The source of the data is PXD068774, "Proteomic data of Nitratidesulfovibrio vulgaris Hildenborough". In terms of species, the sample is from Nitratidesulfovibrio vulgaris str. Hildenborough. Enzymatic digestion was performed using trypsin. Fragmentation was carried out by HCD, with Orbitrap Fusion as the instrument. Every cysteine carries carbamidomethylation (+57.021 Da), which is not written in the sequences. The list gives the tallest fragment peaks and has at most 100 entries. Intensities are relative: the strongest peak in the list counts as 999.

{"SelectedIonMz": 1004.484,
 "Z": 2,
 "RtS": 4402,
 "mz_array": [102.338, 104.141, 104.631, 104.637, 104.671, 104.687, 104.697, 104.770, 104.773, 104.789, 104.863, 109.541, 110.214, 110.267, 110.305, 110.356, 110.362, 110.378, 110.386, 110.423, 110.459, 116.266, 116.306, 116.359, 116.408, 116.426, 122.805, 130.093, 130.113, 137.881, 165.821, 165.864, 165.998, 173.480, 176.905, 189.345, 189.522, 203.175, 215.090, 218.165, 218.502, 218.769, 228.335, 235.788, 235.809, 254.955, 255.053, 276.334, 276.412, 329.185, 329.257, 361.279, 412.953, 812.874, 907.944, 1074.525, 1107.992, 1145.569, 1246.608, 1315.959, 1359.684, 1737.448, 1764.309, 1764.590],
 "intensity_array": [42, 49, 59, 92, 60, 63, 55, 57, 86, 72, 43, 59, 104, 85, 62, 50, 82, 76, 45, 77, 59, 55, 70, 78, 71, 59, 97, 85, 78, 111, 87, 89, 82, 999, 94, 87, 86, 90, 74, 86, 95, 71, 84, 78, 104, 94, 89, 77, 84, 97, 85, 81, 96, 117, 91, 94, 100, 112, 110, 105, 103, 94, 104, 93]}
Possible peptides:
1. EGDLYALTAAADDSQAVAAR - low
Fragment ions:
1074.525 y11
1145.569 y12
1246.608 y13
1359.684 y14